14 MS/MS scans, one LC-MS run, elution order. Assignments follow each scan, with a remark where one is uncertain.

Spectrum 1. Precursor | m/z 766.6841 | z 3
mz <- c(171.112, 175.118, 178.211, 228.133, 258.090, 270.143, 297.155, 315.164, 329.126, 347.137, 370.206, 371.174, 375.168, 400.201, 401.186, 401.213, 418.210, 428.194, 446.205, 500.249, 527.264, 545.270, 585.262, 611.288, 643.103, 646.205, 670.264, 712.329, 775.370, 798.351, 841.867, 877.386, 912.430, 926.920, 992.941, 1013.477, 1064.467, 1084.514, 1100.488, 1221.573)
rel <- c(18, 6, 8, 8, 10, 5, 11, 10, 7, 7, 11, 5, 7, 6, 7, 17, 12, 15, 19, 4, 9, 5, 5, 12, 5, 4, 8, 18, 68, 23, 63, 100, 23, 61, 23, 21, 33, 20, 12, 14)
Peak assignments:
ion	m/z
b2+	171.112
y1+	175.118
b3+	228.133
b4-H2O+	297.155
b4+	315.164
int. AGSM	347.137
int. PNY	375.168
y3+	401.213
a5+	418.210
b5-H2O+	428.194
b5+	446.205
b6-H2O+	527.264
b6+	545.270
y10++	611.288
y12++	712.329
y6+	775.370
y14++	798.351
y15++	841.867
y16++	877.386
y7+	912.430
y17++	926.920
y8+	1013.477
y20++	1064.467
y9+	1084.514
y10+	1221.573
Ranked matches:
* VAGSMVASGDMAHATHPNYPER - confident
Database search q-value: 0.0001
Protein match: Probable M18 family aminopeptidase 2 (apeB, I7FLC6)
Taxon: Mycolicibacterium smegmatis

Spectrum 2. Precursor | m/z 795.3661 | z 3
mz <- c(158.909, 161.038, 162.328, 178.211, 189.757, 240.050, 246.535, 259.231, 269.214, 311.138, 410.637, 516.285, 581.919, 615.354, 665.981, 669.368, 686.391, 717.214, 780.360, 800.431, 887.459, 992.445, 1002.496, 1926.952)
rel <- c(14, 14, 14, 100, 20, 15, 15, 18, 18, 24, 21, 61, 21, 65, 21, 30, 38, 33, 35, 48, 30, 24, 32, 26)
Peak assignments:
ion	m/z
b2+	311.138
y4+	516.285
y5+	615.354
y6-NH3+	669.368
y6+	686.391
b6+	780.360
y7+	800.431
y8+	887.459
b8+	992.445
y9+	1002.496
Ranked matches:
* YFSRPEPDTSSDDSNAVNLNR - probable
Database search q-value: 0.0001
Protein match: Chromosomal replication initiator protein DnaA (dnaA, A0R7K1)
Taxon: Mycolicibacterium smegmatis

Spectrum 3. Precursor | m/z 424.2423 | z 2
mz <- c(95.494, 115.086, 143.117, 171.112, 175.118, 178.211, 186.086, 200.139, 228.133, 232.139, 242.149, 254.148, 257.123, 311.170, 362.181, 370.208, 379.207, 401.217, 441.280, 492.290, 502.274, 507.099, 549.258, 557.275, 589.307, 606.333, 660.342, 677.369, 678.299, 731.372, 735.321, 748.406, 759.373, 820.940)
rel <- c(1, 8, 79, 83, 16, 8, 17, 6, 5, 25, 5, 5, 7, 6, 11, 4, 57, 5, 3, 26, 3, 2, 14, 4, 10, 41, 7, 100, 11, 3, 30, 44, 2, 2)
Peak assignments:
ion	m/z
a2+	143.117
b2+	171.112
y1+	175.118
int. AN	186.086
int. NI-CO	200.139
int. NI	228.133
y2+	232.139
b3+	242.149
int. AAN	257.123
y3-NH3+	362.181
int. AANI	370.208
y3+	379.207
y4+	492.290
y5-NH3+	589.307
y5+	606.333
y6-NH3+	660.342
y6+	677.369
y7-NH3+	731.372
y7+	748.406
Ranked matches:
* VAANIFGR - confident
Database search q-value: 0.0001
Protein match: Bbc-1 (MSMEI_1315, I7FFZ0)
Taxon: Mycolicibacterium smegmatis

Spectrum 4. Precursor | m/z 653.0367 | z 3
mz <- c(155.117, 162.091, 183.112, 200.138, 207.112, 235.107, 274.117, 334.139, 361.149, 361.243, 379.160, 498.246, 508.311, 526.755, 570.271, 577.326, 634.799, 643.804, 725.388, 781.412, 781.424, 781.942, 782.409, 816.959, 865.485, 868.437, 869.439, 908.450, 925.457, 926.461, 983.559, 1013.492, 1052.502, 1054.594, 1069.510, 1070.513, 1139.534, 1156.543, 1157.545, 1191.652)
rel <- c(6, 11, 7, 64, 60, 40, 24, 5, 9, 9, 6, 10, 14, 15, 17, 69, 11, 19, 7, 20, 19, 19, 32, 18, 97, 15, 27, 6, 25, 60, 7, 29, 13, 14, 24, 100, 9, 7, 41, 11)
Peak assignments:
ion	m/z
a2+	200.138
y18+++	577.326
y17++	816.959
y18++	865.485
y10+	983.559
y11+	1054.594
y12+	1191.652
Ranked matches:
* NIPAGTVIHAVELRPGGGAK - probable
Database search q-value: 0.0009
Protein match: Large ribosomal subunit protein uL2 (rplB, A0QSD4)
Taxon: Mycolicibacterium smegmatis

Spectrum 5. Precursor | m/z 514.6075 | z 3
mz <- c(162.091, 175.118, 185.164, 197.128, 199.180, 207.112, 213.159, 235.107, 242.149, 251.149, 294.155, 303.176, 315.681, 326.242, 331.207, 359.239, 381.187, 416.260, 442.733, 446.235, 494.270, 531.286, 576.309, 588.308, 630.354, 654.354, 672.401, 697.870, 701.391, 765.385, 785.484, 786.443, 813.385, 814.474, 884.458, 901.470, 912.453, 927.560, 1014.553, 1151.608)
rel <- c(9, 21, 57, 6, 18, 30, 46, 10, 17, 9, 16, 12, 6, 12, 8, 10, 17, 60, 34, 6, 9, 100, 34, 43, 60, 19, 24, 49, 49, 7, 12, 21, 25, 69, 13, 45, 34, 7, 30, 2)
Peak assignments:
ion	m/z
y1+	175.118
a2+	207.112
b2+	235.107
int. LQ	242.149
int. HL	251.149
int. GVH	294.155
y2+	303.176
y5++	315.681
int. SGVH	381.187
y3+	416.260
y4+	531.286
y10++	576.309
y5+	630.354
y12++	654.354
y13++	697.870
y7+	786.443
b8+	813.385
a9+	884.458
y8+	901.470
b9+	912.453
y9+	1014.553
y10+	1151.608
Ranked matches:
* FSGVHLDGVVDLQR - confident
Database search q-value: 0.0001
Protein match: Cytochrome D ubiquinol oxidase subunit 1 (MSMEG_3233, A0QXA8)
Taxon: Mycolicibacterium smegmatis
Likely co-fragmented peptide: VLLINDAIR [z=2] - b2+ 213.159, b3+ 326.242, y3+ 359.239, y5+ 588.308, y6+ 701.391, y7+ 814.474, y8+ 927.560

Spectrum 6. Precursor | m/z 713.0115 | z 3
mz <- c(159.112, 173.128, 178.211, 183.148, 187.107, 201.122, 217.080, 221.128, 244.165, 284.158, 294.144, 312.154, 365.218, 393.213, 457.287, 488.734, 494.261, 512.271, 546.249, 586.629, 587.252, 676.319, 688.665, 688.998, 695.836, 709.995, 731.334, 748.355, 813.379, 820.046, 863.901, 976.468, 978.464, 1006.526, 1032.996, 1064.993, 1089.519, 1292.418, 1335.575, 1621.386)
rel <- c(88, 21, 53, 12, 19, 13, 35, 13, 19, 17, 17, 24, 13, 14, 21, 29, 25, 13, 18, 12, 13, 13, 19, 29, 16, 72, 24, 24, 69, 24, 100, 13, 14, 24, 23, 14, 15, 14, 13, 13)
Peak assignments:
ion	m/z
y2+	244.165
a3+	284.158
b3-H2O+	294.144
b3+	312.154
b4-H2O+	393.213
y4+	457.287
b5-H2O+	494.261
b5+	512.271
y13-NH3++	731.334
y14++	813.379
y15++	863.901
y9+	1006.526
Ranked matches:
* [Gln->pyro-Glu]-QVTVTFQNDDGTYEVGRPK - probable
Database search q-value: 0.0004

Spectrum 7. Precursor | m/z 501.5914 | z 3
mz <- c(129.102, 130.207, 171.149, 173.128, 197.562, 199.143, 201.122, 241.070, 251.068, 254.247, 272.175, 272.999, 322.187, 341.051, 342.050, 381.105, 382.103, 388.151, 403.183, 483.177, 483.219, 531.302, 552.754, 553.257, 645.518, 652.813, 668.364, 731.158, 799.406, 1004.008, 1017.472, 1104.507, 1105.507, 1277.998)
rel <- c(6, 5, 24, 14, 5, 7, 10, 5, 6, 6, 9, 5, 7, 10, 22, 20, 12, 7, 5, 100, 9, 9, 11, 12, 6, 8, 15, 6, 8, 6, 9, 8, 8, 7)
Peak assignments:
ion	m/z
a2+	171.149
b2+	199.143
y4+	531.302
y9++	552.754
y9++ 13C	553.257
y11++	652.813
y5+	668.364
y6+	799.406
y8+	1017.472
y9+	1104.507
y9+ 13C	1105.507
Ranked matches:
* VVTVSSMMHWIGR - confident
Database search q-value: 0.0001
Protein match: Retinol dehydrogenase 13 (MSMEG_5430, A0R3D1)
Taxon: Mycolicibacterium smegmatis

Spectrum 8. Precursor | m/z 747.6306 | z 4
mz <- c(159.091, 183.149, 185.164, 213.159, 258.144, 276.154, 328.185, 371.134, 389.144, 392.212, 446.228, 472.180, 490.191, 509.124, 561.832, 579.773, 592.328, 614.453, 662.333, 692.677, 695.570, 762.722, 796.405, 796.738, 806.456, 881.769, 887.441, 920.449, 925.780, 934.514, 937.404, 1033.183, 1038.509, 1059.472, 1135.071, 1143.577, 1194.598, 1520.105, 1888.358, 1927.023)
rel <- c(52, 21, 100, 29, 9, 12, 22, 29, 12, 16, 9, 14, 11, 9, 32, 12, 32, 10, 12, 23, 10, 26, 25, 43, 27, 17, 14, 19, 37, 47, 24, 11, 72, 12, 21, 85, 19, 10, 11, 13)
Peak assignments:
ion	m/z
immonium W	159.091
a2+	185.164
b2+	213.159
y2-H2O+	258.144
y2+	276.154
b3+	328.185
int. DSW-H2O	371.134
int. DSW	389.144
int. DSWT	490.191
y10++	579.773
y6+	662.333
y18+++	692.677
y20+++	762.722
y21+++	796.405
y21+++ 13C	796.738
y23+++	887.441
y24+++	925.780
y18++	1038.509
y9+	1059.472
y20-NH3++	1135.071
y20++	1143.577
Ranked matches:
* VIDSWTPIPGRFPSYLVEHMTGVEEK - probable
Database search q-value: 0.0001

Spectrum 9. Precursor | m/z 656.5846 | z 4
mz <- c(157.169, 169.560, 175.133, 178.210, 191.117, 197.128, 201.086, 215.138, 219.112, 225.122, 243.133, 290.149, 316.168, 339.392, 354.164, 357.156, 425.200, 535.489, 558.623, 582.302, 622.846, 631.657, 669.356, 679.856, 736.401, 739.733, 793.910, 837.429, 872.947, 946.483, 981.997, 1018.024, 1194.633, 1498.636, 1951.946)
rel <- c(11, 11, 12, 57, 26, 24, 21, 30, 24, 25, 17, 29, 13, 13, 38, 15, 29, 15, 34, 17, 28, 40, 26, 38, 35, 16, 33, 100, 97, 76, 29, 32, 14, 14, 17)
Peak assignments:
ion	m/z
int. AF-CO	191.117
int. EA	201.086
a2+	215.138
int. AF	219.112
b2-H2O+	225.122
b2+	243.133
int. AFA	290.149
b3-H2O+	354.164
b4-H2O+	425.200
y16+++	558.623
y17+++	582.302
y13++	679.856
y14++	736.401
y15++	793.910
y16++	837.429
y17++	872.947
y18++	946.483
y19++	981.997
Ranked matches:
* ELEAFAAFASDLDAASKAQLDRGAR - probable
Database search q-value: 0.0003
Protein match: ATP synthase subunit alpha (atpA, A0R202)
Taxon: Mycolicibacterium smegmatis

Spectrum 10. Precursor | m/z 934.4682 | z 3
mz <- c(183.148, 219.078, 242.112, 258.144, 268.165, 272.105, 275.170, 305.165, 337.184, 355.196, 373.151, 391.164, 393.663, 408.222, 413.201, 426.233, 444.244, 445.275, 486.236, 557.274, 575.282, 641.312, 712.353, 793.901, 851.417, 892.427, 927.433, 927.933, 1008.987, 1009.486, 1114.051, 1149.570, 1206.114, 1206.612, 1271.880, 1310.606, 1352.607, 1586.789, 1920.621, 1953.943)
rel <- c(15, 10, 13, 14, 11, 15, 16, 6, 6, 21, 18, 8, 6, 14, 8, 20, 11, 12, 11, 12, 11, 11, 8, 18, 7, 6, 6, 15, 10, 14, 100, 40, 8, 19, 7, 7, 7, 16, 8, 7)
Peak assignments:
ion	m/z
b2+	219.078
y2-NH3+	258.144
b3-H2O+	272.105
y2+	275.170
b4-H2O+	373.151
b4+	391.164
int. PISD	413.201
y4+	445.275
b5-H2O+	486.236
b6-H2O+	557.274
b6+	575.282
int. PISDID	641.312
y14++	793.901
y15++	851.417
y18++	1008.987
y18++ 13C	1009.486
y20++	1114.051
y21++	1149.570
y22++	1206.114
y22++ 13C	1206.612
y14+	1586.789
Ranked matches:
* MSATLAPISDIDPERTADELTEAVQK - probable
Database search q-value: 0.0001

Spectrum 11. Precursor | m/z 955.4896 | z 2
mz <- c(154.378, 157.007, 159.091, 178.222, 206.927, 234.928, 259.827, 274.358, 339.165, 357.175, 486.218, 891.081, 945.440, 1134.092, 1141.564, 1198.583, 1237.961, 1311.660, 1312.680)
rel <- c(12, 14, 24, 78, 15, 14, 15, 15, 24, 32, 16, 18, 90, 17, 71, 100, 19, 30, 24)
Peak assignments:
ion	m/z
b3-H2O+	339.165
b3+	357.175
b4+	486.218
y8+	945.440
y10+	1141.564
y11+	1198.583
y12+	1311.660
Ranked matches:
* ENLELLGPVPGLDEVC[Carbamidomethyl]R - probable
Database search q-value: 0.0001
Protein match: Transmembrane ATP-binding protein ABC transporter cydD (cydD, I7FLK3)
Taxon: Mycolicibacterium smegmatis

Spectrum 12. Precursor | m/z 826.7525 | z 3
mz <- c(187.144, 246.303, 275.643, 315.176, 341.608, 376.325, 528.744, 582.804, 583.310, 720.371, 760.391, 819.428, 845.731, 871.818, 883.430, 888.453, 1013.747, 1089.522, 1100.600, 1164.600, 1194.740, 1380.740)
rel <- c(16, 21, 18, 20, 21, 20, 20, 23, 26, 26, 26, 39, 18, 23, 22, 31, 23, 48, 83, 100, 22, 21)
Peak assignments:
ion	m/z
y3-CH4SO+	315.176
y10++	582.804
y10++ 13C	583.310
y6+	720.371
b6+	760.391
y7-CH4SO+	819.428
y7+	883.430
b7+	888.453
b10+	1089.522
y10-CH4SO+	1100.600
y10+	1164.600
Ranked matches:
* DIRVEFQSGGPGAPALYLLDGM[Oxidation]R - probable
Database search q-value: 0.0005
Protein match: Esterase (MSMEI_6230, I7GFQ8)
Taxon: Mycolicibacterium smegmatis

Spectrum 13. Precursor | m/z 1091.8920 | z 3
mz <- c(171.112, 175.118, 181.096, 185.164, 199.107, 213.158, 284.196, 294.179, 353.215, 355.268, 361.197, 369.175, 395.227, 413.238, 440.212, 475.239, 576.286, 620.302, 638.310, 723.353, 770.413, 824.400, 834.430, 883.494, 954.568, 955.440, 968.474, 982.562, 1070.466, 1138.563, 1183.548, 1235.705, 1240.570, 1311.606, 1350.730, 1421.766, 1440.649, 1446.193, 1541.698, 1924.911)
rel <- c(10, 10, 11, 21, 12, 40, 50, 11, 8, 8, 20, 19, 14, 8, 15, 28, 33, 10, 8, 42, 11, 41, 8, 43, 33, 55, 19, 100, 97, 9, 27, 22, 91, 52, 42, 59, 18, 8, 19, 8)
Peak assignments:
ion	m/z
int. AV	171.112
y1+	175.118
int. PT-H2O	181.096
a2+	185.164
int. PT	199.107
b2+	213.158
b3+	284.196
int. VPGV	353.215
y2+	361.197
int. PGVD	369.175
int. PTLT	413.238
int. PGVDA	440.212
y3+	475.239
y4+	576.286
y5+	723.353
y6+	824.400
b9+	883.494
a10+	954.568
y7+	955.440
b10+	982.562
y8+	1070.466
y9+	1183.548
b13+	1235.705
y10+	1240.570
y11+	1311.606
b14+	1350.730
b15+	1421.766
y12+	1440.649
y27++	1446.193
y13+	1541.698
Ranked matches:
* VLAVSGAERVPGVDAPTLTEAGIDMTFTNWR - confident
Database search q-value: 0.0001

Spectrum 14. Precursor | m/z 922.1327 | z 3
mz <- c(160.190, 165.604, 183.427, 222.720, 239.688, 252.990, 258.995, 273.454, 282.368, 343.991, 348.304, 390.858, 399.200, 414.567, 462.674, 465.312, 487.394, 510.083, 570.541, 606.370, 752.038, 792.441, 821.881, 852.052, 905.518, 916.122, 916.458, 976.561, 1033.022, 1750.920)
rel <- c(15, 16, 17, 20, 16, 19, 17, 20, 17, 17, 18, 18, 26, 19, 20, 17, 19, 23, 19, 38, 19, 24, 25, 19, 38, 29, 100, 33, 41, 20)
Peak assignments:
ion	m/z
y5+	606.370
y7+	792.441
y8+	905.518
precursor-H2O+++	916.122
precursor-NH3+++	916.458
y9+	976.561
y19++	1033.022
Ranked matches:
* QPAFQQYAQQVADNAQALADGFVKR - possible

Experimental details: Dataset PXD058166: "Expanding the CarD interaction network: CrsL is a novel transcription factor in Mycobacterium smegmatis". The origin of the sample is Mycolicibacterium smegmatis. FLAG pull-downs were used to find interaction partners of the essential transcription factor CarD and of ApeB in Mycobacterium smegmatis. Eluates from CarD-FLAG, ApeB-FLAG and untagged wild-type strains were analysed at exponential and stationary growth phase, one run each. Proteins were proteolysed with trypsin. These are HCD spectra acquired on Orbitrap Fusion Lumos.